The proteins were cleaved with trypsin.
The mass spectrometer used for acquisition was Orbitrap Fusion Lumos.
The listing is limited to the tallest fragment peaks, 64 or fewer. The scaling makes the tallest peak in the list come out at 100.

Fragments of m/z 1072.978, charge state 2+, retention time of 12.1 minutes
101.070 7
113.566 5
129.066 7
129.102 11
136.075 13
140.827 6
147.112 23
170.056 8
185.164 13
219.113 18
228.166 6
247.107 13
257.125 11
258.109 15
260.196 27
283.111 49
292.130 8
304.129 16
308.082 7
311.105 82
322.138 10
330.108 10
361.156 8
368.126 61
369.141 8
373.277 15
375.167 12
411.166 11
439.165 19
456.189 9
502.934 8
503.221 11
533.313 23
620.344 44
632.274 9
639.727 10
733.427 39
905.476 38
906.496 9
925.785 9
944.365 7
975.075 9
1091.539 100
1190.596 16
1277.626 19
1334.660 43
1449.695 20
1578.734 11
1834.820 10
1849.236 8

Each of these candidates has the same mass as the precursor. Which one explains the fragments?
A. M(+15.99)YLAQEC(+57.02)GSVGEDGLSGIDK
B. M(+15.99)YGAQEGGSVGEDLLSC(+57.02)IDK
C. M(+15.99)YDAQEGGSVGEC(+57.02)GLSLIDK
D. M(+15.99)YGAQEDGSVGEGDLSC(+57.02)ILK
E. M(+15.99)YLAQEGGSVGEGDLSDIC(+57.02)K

Option D, M(+15.99)YGAQEDGSVGEGDLSC(+57.02)ILK.

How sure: 0.99
Assignments:
mz,ion
1091.539,y10
311.105,b2
368.126,b3
283.111,a2
620.344,y5
1334.660,y13
733.427,y6
905.476,y8
260.196,y2
533.313,y4
147.112,y1
1449.695,y14
1277.626,y12
439.165,b4
1190.596,y11
304.129,b3-CH4SO
373.277,y3
258.109,QE internal
247.107,b2-CH4SO
136.075,imm(Y)
375.167,b4-CH4SO
503.221,b5-CH4SO
411.166,a4
1578.734,y15
129.102,y1-H2O
257.125,GAQ internal
1834.820,y18
292.130,YGA internal
361.156,LSC(+57.02) internal
101.070,imm(Q)
129.066,GA internal